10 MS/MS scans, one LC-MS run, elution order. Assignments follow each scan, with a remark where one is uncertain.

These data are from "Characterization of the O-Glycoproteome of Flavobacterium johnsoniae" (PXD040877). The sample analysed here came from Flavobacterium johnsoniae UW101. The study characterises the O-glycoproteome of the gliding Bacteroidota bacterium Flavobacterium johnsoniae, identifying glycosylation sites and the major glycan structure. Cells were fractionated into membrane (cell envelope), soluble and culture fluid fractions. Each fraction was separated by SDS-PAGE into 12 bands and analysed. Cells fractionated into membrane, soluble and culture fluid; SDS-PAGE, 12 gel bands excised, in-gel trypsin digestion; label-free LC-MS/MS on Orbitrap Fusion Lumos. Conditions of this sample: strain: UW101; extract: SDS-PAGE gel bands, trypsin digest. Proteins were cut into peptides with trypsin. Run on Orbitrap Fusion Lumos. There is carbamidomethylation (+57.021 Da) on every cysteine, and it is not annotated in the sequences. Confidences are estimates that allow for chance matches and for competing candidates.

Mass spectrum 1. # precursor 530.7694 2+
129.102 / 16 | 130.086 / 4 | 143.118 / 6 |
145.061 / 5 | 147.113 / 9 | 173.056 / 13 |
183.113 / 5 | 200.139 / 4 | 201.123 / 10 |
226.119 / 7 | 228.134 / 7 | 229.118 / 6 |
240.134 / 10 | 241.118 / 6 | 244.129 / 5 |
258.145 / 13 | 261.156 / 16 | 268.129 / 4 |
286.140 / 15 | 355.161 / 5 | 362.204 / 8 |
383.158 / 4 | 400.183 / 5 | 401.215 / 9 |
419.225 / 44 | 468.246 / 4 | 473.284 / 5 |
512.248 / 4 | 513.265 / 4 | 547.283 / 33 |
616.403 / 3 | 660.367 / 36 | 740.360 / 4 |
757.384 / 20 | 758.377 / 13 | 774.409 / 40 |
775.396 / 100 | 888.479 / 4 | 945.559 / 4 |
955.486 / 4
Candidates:
1. DGLN(+0.98)LQGTNK	65%
2. DGLNLQGTNK isolated at M+1	35%
Protein's organism: Flavobacterium johnsoniae
Fragment annotation for the first candidate: y1-18 at 129.102; y1-17 at 130.086; a2 at 145.061; y1 at 147.113; b2 at 173.056; internal-LN(+0.98)-28 at 201.123; internal-LN(+0.98) at 229.118; y2-17 at 244.129; a3 at 258.145; y2 at 261.156; b3-18 at 268.129; b3 at 286.140; y3 at 362.204; b4-18 at 383.158; y4-18 at 401.215; y4 at 419.225; y5 at 547.283; y6 at 660.367; y7-18 at 757.384; y7 at 775.396; y8 at 888.479

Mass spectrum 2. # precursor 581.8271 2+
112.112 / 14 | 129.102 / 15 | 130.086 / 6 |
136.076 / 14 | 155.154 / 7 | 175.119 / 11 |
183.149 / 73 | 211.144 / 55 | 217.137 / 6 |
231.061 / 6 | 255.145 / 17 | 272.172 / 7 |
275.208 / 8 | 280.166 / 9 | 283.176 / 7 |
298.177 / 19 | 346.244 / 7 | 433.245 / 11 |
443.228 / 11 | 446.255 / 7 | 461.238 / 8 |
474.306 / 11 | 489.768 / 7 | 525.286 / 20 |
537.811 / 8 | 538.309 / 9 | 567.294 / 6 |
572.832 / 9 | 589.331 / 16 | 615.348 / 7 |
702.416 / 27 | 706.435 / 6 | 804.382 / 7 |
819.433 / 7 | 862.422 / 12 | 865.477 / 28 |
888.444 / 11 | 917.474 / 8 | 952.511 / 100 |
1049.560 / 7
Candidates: unassigned

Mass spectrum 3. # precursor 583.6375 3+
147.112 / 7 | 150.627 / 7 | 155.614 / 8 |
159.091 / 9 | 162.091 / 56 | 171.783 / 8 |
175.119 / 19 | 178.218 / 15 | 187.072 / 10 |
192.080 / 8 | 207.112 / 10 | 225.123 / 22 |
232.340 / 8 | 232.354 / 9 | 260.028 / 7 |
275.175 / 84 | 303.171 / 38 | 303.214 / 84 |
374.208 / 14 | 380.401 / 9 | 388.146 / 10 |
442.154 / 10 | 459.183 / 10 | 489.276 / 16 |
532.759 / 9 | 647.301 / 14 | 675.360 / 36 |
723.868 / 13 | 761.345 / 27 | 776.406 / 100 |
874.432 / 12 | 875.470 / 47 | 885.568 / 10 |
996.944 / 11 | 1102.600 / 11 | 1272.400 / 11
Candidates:
1. (+26.02)-IYASGENLVTWADKR	90%
Modified residues: an acetaldehyde adduct on the N-terminus
Mass error: +0.8 ppm
Bonds covered: 10 of 14
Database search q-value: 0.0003
Protein's organism: Flavobacterium johnsoniae
Fragment annotation: imm(W) at 159.091; y1 at 175.119; internal-GE at 187.072; a2 at 275.175; b2 at 303.171; y2 at 303.214; b3 at 374.208; internal-SGEN at 388.146; y4 at 489.276; b6 at 647.301; y5 at 675.360; y13^2 at 723.868; b7 at 761.345; y6 at 776.406; b8 at 874.432; y7 at 875.470; y9 at 1102.600

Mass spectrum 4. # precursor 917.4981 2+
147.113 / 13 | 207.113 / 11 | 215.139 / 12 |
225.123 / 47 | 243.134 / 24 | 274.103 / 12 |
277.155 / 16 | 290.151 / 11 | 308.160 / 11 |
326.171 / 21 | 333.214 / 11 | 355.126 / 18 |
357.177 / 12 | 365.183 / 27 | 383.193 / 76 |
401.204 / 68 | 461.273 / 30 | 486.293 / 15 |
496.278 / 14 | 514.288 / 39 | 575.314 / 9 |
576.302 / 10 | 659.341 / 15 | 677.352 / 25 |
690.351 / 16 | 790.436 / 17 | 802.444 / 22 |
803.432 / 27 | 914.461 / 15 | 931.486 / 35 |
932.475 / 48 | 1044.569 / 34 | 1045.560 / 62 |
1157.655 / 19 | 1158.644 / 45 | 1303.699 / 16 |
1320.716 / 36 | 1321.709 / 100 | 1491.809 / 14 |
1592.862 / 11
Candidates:
1. (+42.01)-LSTGIYLIELNNGKEK	85%
Modified residues: acetylation on the N-terminus
Mass error: -3.7 ppm
Bonds covered: 10 of 15
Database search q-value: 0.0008
Protein's organism: Flavobacterium johnsoniae
Fragment annotation: y1 at 147.113; a2 at 215.139; b2-18 at 225.123; b2 at 243.134; internal-IY at 277.155; b3-18 at 326.171; internal-ELN at 357.177; b4-18 at 383.193; b4 at 401.204; y4 at 461.273; a5 at 486.293; b5-18 at 496.278; b5 at 514.288; y5 at 575.314; b6-18 at 659.341; b6 at 677.352; b7 at 790.436; y7 at 802.444; y8-17 at 914.461; y8 at 931.486; y9 at 1044.569; y10 at 1157.655; y11-17 at 1303.699; y11 at 1320.716

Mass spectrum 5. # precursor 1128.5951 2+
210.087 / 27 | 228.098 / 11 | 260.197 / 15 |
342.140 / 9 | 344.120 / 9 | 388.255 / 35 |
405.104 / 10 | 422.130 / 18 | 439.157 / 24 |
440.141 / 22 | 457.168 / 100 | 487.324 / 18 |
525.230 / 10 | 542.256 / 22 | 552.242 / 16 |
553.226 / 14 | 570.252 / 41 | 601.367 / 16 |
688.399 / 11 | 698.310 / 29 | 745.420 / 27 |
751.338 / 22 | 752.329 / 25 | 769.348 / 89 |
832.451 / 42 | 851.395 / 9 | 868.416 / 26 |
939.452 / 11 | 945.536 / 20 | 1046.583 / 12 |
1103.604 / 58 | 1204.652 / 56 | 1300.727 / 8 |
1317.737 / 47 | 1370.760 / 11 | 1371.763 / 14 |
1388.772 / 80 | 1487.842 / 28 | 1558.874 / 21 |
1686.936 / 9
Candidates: none found

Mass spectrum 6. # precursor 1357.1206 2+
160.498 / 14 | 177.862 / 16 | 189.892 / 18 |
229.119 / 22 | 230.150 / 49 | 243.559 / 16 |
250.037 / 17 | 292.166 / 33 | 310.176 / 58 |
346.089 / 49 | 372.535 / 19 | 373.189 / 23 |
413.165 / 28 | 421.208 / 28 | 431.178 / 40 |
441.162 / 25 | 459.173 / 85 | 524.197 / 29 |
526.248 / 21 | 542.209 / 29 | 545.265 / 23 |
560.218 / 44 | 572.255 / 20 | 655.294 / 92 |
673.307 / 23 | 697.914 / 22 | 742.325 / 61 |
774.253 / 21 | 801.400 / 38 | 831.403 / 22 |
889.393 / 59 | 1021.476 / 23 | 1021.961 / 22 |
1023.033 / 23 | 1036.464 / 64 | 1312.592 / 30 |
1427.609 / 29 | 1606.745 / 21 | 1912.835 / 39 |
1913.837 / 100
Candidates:
1. LN(+0.98)DDLTKPFQNDQFFFSSEEYK	85%
Modified residues: deamidation on N2
Mass error: +1.3 ppm
Bonds covered: 10 of 21
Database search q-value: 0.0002
Protein's organism: Flavobacterium johnsoniae
Fragment annotation: b2 at 229.119; internal-TK at 230.150; y2-18 at 292.166; y2 at 310.176; internal-N(+0.98)DD at 346.089; internal-PFQ at 373.189; y3-18 at 421.208; a4 at 431.178; b4-18 at 441.162; b4 at 459.173; b5 at 572.255; y5 at 655.294; b6 at 673.307; y6 at 742.325; b7 at 801.400; y7 at 889.393; y8 at 1036.464; y15 at 1912.835

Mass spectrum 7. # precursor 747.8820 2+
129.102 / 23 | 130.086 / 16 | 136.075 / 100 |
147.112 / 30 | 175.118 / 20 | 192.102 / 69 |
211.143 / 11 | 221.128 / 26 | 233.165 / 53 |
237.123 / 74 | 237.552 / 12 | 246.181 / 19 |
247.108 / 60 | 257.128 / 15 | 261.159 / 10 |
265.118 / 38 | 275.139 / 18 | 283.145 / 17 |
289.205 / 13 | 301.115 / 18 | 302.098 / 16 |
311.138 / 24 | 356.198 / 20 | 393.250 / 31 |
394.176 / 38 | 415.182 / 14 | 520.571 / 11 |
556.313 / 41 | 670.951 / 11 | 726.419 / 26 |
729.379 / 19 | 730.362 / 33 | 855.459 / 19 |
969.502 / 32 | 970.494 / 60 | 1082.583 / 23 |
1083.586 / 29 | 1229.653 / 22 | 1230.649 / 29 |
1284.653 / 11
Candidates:
1. YTFLN(+0.98)EGIYFVK	90%
2. YTFLNEGIYFVK isolated at M+1	10%
Modified residues: deamidation on N5
Mass error: +3.5 ppm
Bonds covered: 9 of 11
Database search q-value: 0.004
Protein's organism: Flavobacterium johnsoniae
Fragment annotation for the first candidate: y1-18 at 129.102; y1-17 at 130.086; imm(Y) at 136.075; y1 at 147.112; internal-FL-28 at 233.165; a2 at 237.123; y2 at 246.181; b2-18 at 247.108; internal-FL at 261.159; b2 at 265.118; internal-YF-28 at 283.145; internal-N(+0.98)EG at 302.098; internal-YF at 311.138; y3 at 393.250; b3-18 at 394.176; internal-LN(+0.98)EG at 415.182; y4 at 556.313; y6 at 726.419; y7 at 855.459; y8 at 970.494; y9 at 1083.586; y10 at 1230.649

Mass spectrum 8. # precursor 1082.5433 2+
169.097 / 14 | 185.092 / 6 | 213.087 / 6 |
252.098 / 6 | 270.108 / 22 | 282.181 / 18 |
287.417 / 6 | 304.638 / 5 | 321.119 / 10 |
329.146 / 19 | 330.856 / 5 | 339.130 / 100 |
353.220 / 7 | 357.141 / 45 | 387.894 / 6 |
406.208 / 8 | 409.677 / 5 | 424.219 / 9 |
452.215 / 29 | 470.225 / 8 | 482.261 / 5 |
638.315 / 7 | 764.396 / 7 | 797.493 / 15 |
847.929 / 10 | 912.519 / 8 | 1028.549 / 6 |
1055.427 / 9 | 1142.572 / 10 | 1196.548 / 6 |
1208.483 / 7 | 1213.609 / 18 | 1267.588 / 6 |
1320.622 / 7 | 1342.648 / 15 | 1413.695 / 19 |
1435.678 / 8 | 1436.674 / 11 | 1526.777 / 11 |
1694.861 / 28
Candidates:
1. (+26.02)-EGGSLPALAEADDDFKYVLK	90%
Modified residues: an acetaldehyde adduct on the N-terminus
Mass error: -0.7 ppm
Bonds covered: 11 of 19
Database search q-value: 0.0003
Protein's organism: Flavobacterium johnsoniae
Fragment annotation: internal-PA at 169.097; a2 at 185.092; b2 at 213.087; b3-18 at 252.098; b3 at 270.108; internal-LPA at 282.181; a4 at 329.146; b4-18 at 339.130; internal-PALA at 353.220; b4 at 357.141; b5-18 at 452.215; b5 at 470.225; internal-PALAE at 482.261; b7 at 638.315; y6 at 797.493; y15^2 at 847.929; y7 at 912.519; y9 at 1142.572; y10 at 1213.609; y11 at 1342.648; y12 at 1413.695; y13 at 1526.777; y15 at 1694.861

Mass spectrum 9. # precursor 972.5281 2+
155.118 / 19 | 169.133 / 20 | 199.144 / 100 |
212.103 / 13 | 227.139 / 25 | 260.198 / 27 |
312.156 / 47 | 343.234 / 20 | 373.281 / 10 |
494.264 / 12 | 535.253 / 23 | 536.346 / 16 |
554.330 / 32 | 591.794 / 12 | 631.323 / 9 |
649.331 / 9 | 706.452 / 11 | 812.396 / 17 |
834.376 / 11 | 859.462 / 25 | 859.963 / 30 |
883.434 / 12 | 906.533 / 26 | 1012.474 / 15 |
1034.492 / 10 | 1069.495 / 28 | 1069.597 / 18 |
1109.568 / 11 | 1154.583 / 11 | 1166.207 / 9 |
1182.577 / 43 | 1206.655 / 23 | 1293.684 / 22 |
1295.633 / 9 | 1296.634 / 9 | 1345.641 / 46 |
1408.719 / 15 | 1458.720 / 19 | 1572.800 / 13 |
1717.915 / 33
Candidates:
1. (+26.02)-TVPVDLSHYAEGIYIIK	75%
Fragment annotation: a2 at 199.144; b2 at 227.139; y2 at 260.198; internal-PVD at 312.156; y3 at 373.281; y4 at 536.346; internal-PVDLSH at 649.331; y6 at 706.452; y15^2 at 859.462; y15^2 isotope at 859.963; y8 at 906.533; y9 at 1069.597; b10 at 1109.568; y10 at 1206.655; y11 at 1293.684; b12 at 1295.633; b12 isotope at 1296.634; b13 at 1408.719; y15 at 1717.915

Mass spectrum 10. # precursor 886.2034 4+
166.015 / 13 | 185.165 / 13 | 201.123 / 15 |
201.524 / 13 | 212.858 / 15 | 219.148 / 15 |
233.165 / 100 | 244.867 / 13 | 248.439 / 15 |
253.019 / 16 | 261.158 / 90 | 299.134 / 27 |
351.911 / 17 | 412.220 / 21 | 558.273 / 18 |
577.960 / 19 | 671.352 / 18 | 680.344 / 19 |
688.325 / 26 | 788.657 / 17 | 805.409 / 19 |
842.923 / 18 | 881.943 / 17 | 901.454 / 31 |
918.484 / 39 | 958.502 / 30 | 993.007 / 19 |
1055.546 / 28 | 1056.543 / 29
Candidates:
1. LFVGN(+0.98)GGPNLVSSFHVIGEIFDSVHIEGGSTINK	50%
2. LFVGNGGPN(+0.98)LVSSFHVIGEIFDSVHIEGGSTINK	10%
Fragment annotation for the first candidate: a2 at 233.165; b2 at 261.158; y8 at 805.409; prec-17^4 at 881.943; y9-17 at 901.454; y9 at 918.484; y18^2 at 958.502; y10 at 1055.546; y10 isotope at 1056.543